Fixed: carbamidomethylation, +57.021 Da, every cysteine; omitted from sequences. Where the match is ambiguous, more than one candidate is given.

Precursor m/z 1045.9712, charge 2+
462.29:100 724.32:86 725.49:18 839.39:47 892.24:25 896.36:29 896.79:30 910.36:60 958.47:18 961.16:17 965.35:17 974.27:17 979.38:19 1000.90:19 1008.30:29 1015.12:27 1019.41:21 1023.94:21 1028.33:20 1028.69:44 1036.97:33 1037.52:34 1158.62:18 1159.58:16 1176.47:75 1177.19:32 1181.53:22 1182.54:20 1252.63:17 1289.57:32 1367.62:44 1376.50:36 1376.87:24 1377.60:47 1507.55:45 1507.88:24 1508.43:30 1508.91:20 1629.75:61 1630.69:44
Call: LADNGIMSIEHADFDGTER
P(correct): 99%
Monoisotopic mass: 2089.9375 Da; Mass error: -4.6 ppm; Matched intensity: 57%; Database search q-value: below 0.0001; From protein: CCT-beta (AB1Y20_021935, A0AB34JHG8); Position in protein: 305-323
What each peak is:
y4	462.29
y6	724.32
y6 M+1	725.49
y7	839.39
y16^2+	896.79
y8	910.36
prec-H2O^2+	1036.97
y10	1176.47
b11	1181.53
b11 M+1	1182.54
b12	1252.63
y11	1289.57
b13	1367.62
y12	1376.50
y13	1507.55
b15	1629.75
b15 M+1	1630.69

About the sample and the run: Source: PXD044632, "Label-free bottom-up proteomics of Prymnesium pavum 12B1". Sample: Prymnesium parvum. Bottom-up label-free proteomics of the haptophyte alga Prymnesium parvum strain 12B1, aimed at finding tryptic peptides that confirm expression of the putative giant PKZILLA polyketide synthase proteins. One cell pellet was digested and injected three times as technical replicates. Sample conditions: strain: 12B1; material: lyophilized cell pellet; extract: tryptic peptides (urea/SDS lysate). The digesting enzyme was trypsin. Instrument: Orbitrap Fusion; fragmentation: CID. Fragment tolerance: 0.5 m/z.